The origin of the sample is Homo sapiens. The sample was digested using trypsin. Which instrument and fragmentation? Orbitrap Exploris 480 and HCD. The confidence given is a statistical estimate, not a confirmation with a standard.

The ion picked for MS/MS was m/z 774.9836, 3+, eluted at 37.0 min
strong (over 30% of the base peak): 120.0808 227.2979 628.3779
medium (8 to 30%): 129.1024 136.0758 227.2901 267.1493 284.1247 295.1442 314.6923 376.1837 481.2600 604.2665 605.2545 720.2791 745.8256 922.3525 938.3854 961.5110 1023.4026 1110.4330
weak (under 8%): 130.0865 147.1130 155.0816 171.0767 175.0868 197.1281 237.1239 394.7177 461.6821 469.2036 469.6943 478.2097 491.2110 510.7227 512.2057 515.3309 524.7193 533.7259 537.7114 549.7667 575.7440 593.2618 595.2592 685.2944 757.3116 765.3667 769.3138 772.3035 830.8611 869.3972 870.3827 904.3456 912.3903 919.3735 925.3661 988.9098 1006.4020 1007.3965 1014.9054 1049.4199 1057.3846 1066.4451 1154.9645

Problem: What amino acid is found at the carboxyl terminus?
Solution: The residue is lysine (K).

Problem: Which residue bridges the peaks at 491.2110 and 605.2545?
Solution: A residue mass of 114.0429, that of asparagine (N), matches the observed gap of 114.0435.

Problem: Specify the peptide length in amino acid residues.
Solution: 19 residues in total.

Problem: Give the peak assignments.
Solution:
| m/z | ion |
|---|---|
| 147.1130 | y1 |
| 376.1837 | y3 |
| 491.2110 | y4 |
| 605.2545 | y5 |
| 720.2791 | y6 |
| 922.3525 | y7 |
| 461.6821 | y7^2 |
| 1023.4026 | y8 |
| 512.2057 | y8^2 |
| 1110.4330 | y9 |
| 1014.9054 | y17^2 |
| 295.1442 | b2 |
| 938.3854 | b8 |
| 469.6943 | b8^2 |
| 1066.4451 | b9 |
| 533.7259 | b9^2 |
| 129.1024 | y1-H2O |
| 130.0865 | y1-NH3 |
| 904.3456 | y7-H2O |
| 1049.4199 | b9-NH3 |
| 524.7193 | b9-H2O^2 |
| 267.1493 | a2 |
| 769.3138 | prec-NH3^3 |
| 120.0808 | imm. F |

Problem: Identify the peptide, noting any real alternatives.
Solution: FFTSHNGM[+15.9949]QFSTW[+15.9949]DNDNDK
Confidence: fairly confident

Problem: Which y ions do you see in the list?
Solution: y1, y3, y4, y5, y6, y7, y8, y9 and y17.

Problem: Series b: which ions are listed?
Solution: b2, b8 and b9.

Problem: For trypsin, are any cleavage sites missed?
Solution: There are none.

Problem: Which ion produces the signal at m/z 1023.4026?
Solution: m/z 1023.4026 is y8: the last 8 residues (TWDNDNDK), charge 1+.